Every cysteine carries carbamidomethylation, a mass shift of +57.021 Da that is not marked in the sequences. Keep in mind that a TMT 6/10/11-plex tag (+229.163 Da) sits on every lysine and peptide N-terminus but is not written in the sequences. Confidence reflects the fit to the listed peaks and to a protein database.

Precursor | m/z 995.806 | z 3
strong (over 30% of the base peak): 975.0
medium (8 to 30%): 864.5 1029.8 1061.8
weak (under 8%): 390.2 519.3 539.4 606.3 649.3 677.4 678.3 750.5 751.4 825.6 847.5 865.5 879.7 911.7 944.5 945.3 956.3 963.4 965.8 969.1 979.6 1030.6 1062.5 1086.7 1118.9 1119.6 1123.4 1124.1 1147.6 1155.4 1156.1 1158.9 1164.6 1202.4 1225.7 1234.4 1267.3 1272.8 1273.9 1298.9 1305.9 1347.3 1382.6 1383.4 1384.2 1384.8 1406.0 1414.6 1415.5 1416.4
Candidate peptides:
1) CESAPGCGVW[+31.9898]QRPM[+15.9949]IDNPNYK: 50%
2) CESAP[+15.9949]GCGVW[+31.9898]QRPMIDNPNYK: 20%
3) CESAPGCGVW[+31.9898]QRP[+15.9949]MIDNPNYK: 15%
4) anything else: 15%
These differ only in where the modification sits.
Protein match: Calnexin (Canx, P35564) | Protein positions: 361-381 | Taxon: Mus musculus | Measured neutral mass: 2984.396 Da
Peaks accounted for (first sequence): 750.5 y4 | 864.5 y5 | 1155.4 y17++ | 1234.4 y19++ | 1298.9 y20++ | 519.3 b2 | 606.3 b3 | 677.4 b4 | 825.6 b12++ | 1061.8 b16++ | 678.3 b4 isotope | 751.4 y4 isotope | 865.5 y5 isotope

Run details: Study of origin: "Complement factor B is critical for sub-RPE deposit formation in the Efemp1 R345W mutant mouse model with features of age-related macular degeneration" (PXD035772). Source species: Mus musculus. Digestion: trypsin. Run on Orbitrap Fusion Lumos, fragmented with CID. Fragment tolerance: 0.5 m/z.